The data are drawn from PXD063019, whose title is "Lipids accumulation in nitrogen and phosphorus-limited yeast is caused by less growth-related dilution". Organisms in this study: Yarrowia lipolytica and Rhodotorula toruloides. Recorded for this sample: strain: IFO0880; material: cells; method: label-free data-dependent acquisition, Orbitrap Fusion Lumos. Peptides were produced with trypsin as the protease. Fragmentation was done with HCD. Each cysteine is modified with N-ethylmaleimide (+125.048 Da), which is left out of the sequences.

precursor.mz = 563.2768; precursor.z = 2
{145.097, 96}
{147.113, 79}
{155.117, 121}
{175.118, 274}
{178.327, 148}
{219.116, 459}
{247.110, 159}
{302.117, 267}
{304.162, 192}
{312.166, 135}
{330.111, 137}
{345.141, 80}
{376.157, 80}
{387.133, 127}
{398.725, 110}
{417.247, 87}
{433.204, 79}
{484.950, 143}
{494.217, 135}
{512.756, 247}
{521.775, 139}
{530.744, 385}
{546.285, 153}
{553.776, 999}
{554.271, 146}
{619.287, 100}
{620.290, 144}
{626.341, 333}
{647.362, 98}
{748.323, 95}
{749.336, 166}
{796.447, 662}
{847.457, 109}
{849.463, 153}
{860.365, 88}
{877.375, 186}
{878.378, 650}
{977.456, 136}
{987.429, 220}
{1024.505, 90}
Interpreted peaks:
| m/z | ion |
|---|---|
| 175.118 | y(1) |
| 626.341 | y(5) |
| 796.447 | y(7) |
| 398.725 | y(7)(2+) |
| 1024.505 | y(8) |
| 512.756 | y(8)(2+) |
| 330.111 | b(2) |
| 387.133 | b(3) |
| 302.117 | a(2) |
| 554.271 | parent-18(2+) |
Match: TCGLTNHVR (prob. 99%)
PTMs: only the fixed ones
Chemical formula: C46H76N16O15S
Precursor mass error: -0.6 ppm
Intensity explained: 29%
Backbone bonds with an ion: 5 of 8
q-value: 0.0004
Measured neutral mass: 1124.539 Da
Likely also present: M(+15.99)VEEWEER, charge 2, m/z 562.24; its peaks: b(2) 247.110, y(2) 304.162, b(3) 376.157, y(3) 433.204, y(4) 619.287, y(5) 748.323, y(6) 877.375